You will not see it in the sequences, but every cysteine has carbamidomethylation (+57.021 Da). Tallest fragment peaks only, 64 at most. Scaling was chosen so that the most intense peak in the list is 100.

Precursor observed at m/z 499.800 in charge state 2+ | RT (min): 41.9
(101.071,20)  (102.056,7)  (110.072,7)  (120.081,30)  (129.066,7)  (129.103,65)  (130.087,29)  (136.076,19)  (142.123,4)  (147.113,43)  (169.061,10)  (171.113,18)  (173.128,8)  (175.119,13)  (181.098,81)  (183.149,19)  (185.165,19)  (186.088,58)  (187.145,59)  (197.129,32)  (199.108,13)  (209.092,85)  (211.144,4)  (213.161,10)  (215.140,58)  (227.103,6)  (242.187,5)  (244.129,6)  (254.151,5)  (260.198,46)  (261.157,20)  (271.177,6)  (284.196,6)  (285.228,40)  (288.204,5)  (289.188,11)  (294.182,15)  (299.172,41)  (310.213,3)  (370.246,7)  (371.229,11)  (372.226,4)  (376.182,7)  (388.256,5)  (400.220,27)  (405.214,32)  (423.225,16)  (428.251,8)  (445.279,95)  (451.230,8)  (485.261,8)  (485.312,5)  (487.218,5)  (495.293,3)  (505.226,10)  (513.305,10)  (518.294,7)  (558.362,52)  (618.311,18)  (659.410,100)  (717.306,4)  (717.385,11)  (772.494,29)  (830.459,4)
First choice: EPITLGQIK
P(correct): 99%
Other candidates: none close
Formula: C45H79N11O14
Monoisotopic mass: 997.5808 Da
Intensity explained: 50%
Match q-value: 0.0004
Protein match: Basic membrane protein (tpn39b, A0A0B7GTT8)
Peak labels:
(101.071,20)[imm(Q)]  (102.056,7)[a1]  (110.072,7)[?]  (120.081,30)[?]  (129.066,7)[?]  (129.103,65)[y1-H2O]  (130.087,29)[y1-NH3]  (136.076,19)[?]  (142.123,4)[?]  (147.113,43)[y1]  (169.061,10)[?]  (171.113,18)[?]  (173.128,8)[?]  (175.119,13)[?]  (181.098,81)[?]  (183.149,19)[?]  (185.165,19)[?]  (186.088,58)[?]  (187.145,59)[?]  (197.129,32)[?]  (199.108,13)[a2]  (209.092,85)[b2-H2O]  (211.144,4)[?]  (213.161,10)[?]  (215.140,58)[?]  (227.103,6)[b2]  (242.187,5)[y2-H2O]  (244.129,6)[?]  (254.151,5)[?]  (260.198,46)[y2]  (261.157,20)[?]  (271.177,6)[?]  (284.196,6)[?]  (285.228,40)[?]  (288.204,5)[?]  (289.188,11)[?]  (294.182,15)[?]  (299.172,41)[internal LGQ]  (310.213,3)[?]  (370.246,7)[y3-H2O]  (371.229,11)[y3-NH3]  (372.226,4)[?]  (376.182,7)[?]  (388.256,5)[y3]  (400.220,27)[internal TLGQ]  (405.214,32)[?]  (423.225,16)[b4-H2O]  (428.251,8)[y4-NH3]  (445.279,95)[y4]  (451.230,8)[?]  (485.261,8)[?]  (485.312,5)[?]  (487.218,5)[?]  (495.293,3)[?]  (505.226,10)[?]  (513.305,10)[?]  (518.294,7)[?]  (558.362,52)[y5]  (618.311,18)[?]  (659.410,100)[y6]  (717.306,4)[?]  (717.385,11)[?]  (772.494,29)[y7]  (830.459,4)[?]

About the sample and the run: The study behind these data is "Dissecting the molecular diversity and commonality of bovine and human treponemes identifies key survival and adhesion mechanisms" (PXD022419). Recorded for this sample: material: cell pellet. Digestion: trypsin. The instrument was Q Exactive.